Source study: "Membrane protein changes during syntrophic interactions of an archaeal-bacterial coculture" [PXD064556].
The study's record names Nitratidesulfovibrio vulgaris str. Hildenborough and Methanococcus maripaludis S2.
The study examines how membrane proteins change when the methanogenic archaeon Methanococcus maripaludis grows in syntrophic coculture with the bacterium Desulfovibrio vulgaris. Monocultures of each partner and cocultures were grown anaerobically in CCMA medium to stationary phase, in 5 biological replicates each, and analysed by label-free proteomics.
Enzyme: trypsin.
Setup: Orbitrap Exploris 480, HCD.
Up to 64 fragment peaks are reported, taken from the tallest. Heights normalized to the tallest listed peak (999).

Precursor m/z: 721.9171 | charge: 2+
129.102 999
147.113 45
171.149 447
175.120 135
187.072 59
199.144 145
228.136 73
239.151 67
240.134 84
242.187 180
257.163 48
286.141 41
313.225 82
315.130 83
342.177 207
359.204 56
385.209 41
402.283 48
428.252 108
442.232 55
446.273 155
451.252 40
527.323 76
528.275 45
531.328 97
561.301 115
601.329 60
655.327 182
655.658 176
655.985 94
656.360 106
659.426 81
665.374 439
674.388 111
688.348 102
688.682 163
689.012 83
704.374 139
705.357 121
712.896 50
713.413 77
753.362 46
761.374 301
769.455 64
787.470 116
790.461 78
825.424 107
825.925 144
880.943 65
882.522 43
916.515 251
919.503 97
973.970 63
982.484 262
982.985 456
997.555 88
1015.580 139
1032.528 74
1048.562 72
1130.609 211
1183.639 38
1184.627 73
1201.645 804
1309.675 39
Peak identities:
147.113  y(1) +K
446.273  y(4) +NGK
561.301  y(5) +D
674.388  y(6) +I
787.470  y(7) +L
916.515  y(8) +E
1015.580  y(9) +V
1130.609  y(10) +D
1201.645  y(11) +A
601.329  y(11)++
665.374  y(12)++ +K
242.187  b(2) +IK
313.225  b(3) +A
428.252  b(4) +D
527.323  b(5) +V
656.360  b(6) +E
769.455  b(7) +L
997.555  b(9) +ID
129.102  y(1)-H2O
1183.639  y(11)-H2O
1184.627  y(11)-NH3
286.141  ADV internal
Putative IDs:
1. IKADVELIDNGKK, secure, 98%
Elemental formula: C63H111N17O21
Mass error: +3.9 ppm
Explained intensity: 47%
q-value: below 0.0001
Protein: Shikimate kinase (aroK, Q6M0F1)
Looks chimeric with: VVGEQKPDNFEEMKEKVR [z=3] - y(1) 175.120, b(2) 199.144, b(4) 385.209, y(3) 402.283, y(4) 531.328, y(5) 659.426, y(6) 790.461, y(7) 919.503